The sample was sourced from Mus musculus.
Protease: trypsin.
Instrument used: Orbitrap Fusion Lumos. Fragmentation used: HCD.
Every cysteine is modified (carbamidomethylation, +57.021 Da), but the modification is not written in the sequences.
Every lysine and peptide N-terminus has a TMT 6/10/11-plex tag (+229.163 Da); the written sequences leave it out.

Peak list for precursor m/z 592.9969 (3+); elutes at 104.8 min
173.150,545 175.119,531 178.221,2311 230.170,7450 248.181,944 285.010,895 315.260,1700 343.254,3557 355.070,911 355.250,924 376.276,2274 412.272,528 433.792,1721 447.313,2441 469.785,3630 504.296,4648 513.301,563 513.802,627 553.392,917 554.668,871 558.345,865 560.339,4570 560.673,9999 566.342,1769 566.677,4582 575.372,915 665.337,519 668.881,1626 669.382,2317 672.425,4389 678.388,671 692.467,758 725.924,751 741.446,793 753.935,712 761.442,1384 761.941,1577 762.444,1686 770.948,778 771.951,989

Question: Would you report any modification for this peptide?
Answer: Yes, the peptide carries phosphorylation on S7.

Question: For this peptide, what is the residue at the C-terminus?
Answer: K, that is, lysine.

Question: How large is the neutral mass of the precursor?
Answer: Computed: 1775.969 Da. Method: (m/z − 1.00728) × 3.

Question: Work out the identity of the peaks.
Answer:
m/z 230.170: cleaved tag
m/z 315.260: a(1)
m/z 343.254: b(1)
m/z 355.250: b(4)^2+
m/z 376.276: y(1)
m/z 412.272: b(5)^2+
m/z 447.313: y(2)
m/z 469.785: b(6)^2+
m/z 504.296: b(7)-H3PO4^2+
m/z 553.392: b(3)
m/z 558.345: y(3)-NH3
m/z 560.339: precursor-H3PO4^3+
m/z 575.372: y(3)
m/z 668.881: y(10)-H3PO4^2+
m/z 669.382: y(10)-H3PO4^2+ isotope
m/z 672.425: y(4)
m/z 692.467: b(4)-NH3
m/z 741.446: y(5)-H3PO4

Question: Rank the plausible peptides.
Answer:
1. LPLRNDS(+79.97)PQAK, 99%

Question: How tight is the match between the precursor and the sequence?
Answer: Using the theoretical m/z of 592.9973, one obtains an error of -0.7 ppm.